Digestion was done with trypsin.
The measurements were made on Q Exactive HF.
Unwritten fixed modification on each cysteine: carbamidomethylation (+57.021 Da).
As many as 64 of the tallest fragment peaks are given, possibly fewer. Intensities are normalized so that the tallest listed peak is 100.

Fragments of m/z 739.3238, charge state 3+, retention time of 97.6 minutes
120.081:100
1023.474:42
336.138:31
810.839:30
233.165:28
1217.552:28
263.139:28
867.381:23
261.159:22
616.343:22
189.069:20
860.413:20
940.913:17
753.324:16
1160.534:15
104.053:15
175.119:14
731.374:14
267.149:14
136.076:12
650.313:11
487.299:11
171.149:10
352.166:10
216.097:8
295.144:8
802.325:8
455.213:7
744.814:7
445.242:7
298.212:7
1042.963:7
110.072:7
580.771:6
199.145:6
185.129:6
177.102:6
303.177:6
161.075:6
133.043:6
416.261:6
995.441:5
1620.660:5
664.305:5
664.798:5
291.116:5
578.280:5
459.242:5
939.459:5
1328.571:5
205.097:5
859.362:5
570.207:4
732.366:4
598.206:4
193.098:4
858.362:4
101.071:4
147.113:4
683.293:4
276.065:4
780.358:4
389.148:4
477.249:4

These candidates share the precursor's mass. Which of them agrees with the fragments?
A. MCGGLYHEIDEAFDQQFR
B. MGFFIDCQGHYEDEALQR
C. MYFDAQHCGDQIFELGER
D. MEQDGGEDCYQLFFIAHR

(B)
A count of matched b and y ions gives 2 for A, 19 for B, 2 for C and 3 for D.

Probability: 99%
Peak identities:
- Imm-Q, 101.071
- Imm-M, 104.053
- Imm-H, 110.072
- Imm-F, 120.081
- Imm-C(cam), 133.043
- Imm-Y, 136.076
- a2, 161.075
- y1, 175.119
- internal-GF-CO, 177.102
- internal-AL, 185.129
- b2, 189.069
- internal-GF, 205.097
- internal-FI-CO, 233.165
- internal-FI, 261.159
- internal-FF-CO, 267.149
- internal-DC, 276.065
- internal-FF, 295.144
- y2, 303.177
- b3, 336.138
- internal-GFF, 352.166
- internal-IDC, 389.148
- y3, 416.261
- y4, 487.299
- b5-H2O, 578.280
- y9²⁺, 580.771
- y5, 616.343
- y11-H2O²⁺, 664.305
- y11-NH3²⁺, 664.798
- y6, 731.374
- y12-NH3²⁺, 744.814
- y12²⁺, 753.324
- y13-NH3²⁺, 802.325
- y13²⁺, 810.839
- y7, 860.413
- y14²⁺, 867.381
- y15²⁺, 940.913
- y8, 1023.474
- y17²⁺, 1042.963
- y9, 1160.534
- y10, 1217.552
- y13, 1620.660